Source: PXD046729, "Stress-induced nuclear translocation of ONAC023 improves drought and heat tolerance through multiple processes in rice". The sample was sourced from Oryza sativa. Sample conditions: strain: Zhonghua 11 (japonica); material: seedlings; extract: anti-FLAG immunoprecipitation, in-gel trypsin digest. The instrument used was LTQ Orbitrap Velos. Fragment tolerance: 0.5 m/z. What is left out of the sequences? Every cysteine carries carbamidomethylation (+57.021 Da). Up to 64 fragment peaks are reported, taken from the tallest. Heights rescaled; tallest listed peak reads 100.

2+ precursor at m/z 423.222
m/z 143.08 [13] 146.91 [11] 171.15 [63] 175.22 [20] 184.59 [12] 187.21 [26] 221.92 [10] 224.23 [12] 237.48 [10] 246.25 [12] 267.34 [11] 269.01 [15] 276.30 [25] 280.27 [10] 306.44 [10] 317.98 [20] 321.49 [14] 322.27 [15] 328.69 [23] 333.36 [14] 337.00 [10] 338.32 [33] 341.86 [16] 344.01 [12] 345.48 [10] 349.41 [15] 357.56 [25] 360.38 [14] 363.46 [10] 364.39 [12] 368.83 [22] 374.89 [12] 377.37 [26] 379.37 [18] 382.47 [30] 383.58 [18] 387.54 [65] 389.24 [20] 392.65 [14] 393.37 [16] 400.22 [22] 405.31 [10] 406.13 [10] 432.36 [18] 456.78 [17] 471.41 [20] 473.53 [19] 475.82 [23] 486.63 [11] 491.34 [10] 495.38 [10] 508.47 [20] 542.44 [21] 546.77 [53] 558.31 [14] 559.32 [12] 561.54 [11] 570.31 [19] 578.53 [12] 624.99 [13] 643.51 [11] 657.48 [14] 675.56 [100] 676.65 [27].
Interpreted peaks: {"276.30": "y2", "561.54": "y5", "675.56": "y6", "338.32": "y6^2+", "171.15": "b1", "471.41": "b4", "570.31": "b5", "267.34": "b2-H2O", "676.65": "y6 isotope"}
Candidate: (+42.01)-KNGEVEK (weak); alternatively K(+42.01)NGEVEK (weak)
The peaks do not settle the modification site.